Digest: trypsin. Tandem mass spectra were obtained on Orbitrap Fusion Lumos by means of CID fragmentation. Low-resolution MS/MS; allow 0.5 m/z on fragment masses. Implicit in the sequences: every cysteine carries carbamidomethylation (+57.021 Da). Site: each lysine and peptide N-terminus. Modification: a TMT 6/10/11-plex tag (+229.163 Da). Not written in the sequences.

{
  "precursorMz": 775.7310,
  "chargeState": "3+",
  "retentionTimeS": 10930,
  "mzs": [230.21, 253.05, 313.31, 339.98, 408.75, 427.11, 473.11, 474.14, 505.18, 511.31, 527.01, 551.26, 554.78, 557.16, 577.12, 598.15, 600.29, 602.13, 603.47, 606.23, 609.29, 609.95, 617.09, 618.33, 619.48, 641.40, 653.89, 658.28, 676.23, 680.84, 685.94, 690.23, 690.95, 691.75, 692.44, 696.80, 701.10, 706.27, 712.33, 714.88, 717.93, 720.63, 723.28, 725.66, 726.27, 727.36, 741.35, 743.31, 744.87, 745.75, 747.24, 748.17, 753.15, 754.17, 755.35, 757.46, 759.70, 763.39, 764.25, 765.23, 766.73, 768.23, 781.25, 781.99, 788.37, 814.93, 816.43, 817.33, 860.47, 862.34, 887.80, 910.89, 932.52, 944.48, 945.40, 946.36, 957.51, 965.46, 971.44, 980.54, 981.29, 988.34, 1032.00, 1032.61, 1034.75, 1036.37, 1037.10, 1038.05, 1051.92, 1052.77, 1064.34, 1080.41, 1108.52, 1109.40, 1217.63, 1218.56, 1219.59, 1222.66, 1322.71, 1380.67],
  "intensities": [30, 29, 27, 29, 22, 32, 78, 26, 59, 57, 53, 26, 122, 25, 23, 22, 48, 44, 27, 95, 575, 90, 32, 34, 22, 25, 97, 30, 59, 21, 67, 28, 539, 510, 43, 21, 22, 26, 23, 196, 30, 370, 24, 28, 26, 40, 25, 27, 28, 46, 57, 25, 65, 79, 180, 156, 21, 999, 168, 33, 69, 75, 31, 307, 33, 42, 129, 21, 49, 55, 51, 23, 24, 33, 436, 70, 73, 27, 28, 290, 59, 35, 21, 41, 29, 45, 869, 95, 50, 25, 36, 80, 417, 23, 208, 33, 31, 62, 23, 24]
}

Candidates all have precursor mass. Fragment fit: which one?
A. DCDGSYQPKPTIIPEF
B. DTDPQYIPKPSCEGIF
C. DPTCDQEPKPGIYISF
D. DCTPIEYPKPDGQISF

D - DCTPIEYPKPDGQISF. Counting the matched b and y ions gives 8 for A, 3 for B, 9 for C and 20 for D.

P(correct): 0.99
What each peak is: 253.05 -> y2; 505.18 -> b2; 551.26 -> y5; 554.78 -> b7²⁺; 606.23 -> b3; 609.29 -> y9²⁺; 690.95 -> y10²⁺; 755.35 -> y11²⁺; 763.39 -> y7; 764.25 -> y7 13C; 781.99 -> b9²⁺; 816.43 -> b5; 817.33 -> b5 13C; 860.47 -> y13²⁺; 945.40 -> b6; 946.36 -> b6 13C; 980.54 -> b13²⁺; 1037.10 -> b14²⁺; 1080.41 -> b15²⁺ or a7; 1108.52 -> b7; 1109.40 -> b7 13C; 1217.63 -> y9; 1218.56 -> y9 13C; 1380.67 -> y10